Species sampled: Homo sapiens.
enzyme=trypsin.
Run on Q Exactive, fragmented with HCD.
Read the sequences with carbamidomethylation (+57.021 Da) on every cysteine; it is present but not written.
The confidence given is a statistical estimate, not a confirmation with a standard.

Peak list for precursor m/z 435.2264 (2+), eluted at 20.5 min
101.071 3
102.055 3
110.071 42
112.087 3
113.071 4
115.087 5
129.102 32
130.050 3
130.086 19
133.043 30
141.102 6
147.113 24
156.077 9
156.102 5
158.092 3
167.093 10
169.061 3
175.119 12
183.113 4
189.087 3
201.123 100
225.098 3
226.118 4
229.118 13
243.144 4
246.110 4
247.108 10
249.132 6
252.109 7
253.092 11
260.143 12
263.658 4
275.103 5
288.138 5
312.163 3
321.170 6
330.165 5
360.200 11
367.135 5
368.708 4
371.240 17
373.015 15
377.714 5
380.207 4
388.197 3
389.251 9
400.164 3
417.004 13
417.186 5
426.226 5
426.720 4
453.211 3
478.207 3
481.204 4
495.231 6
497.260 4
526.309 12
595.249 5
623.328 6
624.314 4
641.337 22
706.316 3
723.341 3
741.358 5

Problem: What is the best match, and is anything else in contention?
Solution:
* DIDHNKK, probability 99%

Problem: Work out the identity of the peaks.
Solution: 147.11 is y1, 389.25 is y3, 526.31 is y4, 263.66 is y4^2+, 641.34 is y5, 321.17 is y5^2+, 377.71 is y6^2+, 229.12 is b2, 481.20 is b4, 595.25 is b5, 723.34 is b6, 129.10 is y1-18, 130.09 is y1-17, 371.24 is y3-18, 623.33 is y5-18, 624.31 is y5-17, 312.16 is y5-18^2+, 368.71 is y6-18^2+, 706.32 is b6-17, 201.12 is a2, 453.21 is a4, 426.23 is precursor-18^2+, 225.10 is internal-DH-28, 243.14 is internal-NK, 252.11 is internal-HN, 253.09 is internal-DH, 367.14 is internal-DHN, 380.21 is internal-HNK, 495.23 is internal-DHNK, 110.07 is imm H

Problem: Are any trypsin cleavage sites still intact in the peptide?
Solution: 1 altogether: after K6.